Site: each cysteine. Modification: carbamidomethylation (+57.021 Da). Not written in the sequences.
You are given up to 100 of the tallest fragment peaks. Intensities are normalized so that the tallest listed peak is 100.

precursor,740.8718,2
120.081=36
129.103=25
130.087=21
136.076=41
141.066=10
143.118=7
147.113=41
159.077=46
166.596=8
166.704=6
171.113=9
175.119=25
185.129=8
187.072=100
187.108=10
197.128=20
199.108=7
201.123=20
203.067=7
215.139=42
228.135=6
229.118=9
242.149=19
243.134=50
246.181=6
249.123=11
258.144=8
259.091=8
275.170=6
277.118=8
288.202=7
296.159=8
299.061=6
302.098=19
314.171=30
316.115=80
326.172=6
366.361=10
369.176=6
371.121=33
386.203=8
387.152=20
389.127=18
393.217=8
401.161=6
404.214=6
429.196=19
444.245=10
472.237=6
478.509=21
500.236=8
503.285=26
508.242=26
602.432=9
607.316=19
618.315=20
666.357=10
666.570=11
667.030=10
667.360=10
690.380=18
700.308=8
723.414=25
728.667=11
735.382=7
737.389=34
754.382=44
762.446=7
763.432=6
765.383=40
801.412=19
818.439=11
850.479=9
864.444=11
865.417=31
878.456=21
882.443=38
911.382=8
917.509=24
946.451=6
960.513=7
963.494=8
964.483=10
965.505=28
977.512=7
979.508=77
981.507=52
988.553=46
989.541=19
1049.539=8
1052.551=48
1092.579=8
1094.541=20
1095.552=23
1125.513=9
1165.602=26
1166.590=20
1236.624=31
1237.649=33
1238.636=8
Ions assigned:
147.113	y1
246.181	y2
393.217	y3
508.242	y4
607.316	y5
754.382	y6
882.443	y7
981.507	y8
1052.551	y9
187.072	b2
316.115	b3
429.196	b4
500.236	b5
129.103	y1-H2O
130.087	y1-NH3
444.245	y4-CH4SO
690.380	y6-CH4SO
369.176	y6-NH3++
818.439	y7-CH4SO
865.417	y7-NH3
917.509	y8-CH4SO
963.494	y8-H2O
964.483	y8-NH3
988.553	y9-CH4SO
159.077	a2
472.237	a5
296.159	int(EIA-H2O)
314.171	int(EIA)
120.081	Imm-F
Leading candidate: GEEIAVQFVDM(ox)VK
Confidence: 99%
Modified residues: oxidation on M11
Theoretical neutral mass: 1479.7279 Da
Explained intensity: 42%
Cleavages seen: 11 of 12
Protein: D-3-phosphoglycerate dehydrogenase (PHGDH, O43175)
Location: 296-308
Measured neutral mass: 1479.729 Da

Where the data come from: The sample under study is from Homo sapiens. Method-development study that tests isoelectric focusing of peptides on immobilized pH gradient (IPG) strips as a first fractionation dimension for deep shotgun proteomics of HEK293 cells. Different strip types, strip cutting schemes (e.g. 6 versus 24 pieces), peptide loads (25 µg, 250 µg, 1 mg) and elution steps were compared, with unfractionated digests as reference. Sample conditions: run type: fraction series; strain: HEK293; material: cells; dose: 25 µg peptide; fraction: 01. Precursors were fragmented using HCD.